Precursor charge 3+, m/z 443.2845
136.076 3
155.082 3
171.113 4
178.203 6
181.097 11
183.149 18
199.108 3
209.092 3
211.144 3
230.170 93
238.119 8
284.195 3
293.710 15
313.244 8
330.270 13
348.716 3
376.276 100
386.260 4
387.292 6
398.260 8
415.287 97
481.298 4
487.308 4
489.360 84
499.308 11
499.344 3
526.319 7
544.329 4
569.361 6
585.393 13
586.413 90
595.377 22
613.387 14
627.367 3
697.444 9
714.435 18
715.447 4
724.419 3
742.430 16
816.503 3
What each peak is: 376.276 (y1), 489.360 (y2), 586.413 (y3), 293.710 (y3++), 816.503 (y5), 415.287 (b2), 613.387 (b4), 742.430 (b5), 697.444 (y4-H2O), 398.260 (b2-NH3), 595.377 (b4-H2O), 724.419 (b5-H2O), 330.270 (a1), 387.292 (a2), 585.393 (a4), 714.435 (a5), 155.082 (int GP), 171.113 (int PT-CO), 181.097 (int PT-H2O), 183.149 (int PL-CO), 199.108 (int PT), 211.144 (int PL), 230.170 (cleaved tag)
Best match: K[+229.1629]GPTEPLK[+229.1629] - 80% or [+229.1629]-KGPTEPLK[+229.1629] - 15%
The site of the modification is ambiguous.
Source protein: Pyridoxal phosphate homeostasis protein (Plpbp, Q9Z2Y8)
Protein positions: 133-140

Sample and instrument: The sample comes from Mus musculus. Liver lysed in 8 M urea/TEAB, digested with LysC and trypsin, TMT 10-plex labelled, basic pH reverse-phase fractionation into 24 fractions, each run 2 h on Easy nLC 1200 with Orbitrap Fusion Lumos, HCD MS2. Experimental condition: run type: fraction series; material: liver; genotype: Hlcs floxed; time: 24 h fasted; tmt mix: eGFP-injected control and iCre-injected Hlcs liver knockout; fraction: 1. The peptides come from proteins digested with trypsin. The mass spectrometer used was Orbitrap Fusion Lumos, with HCD as the fragmentation method.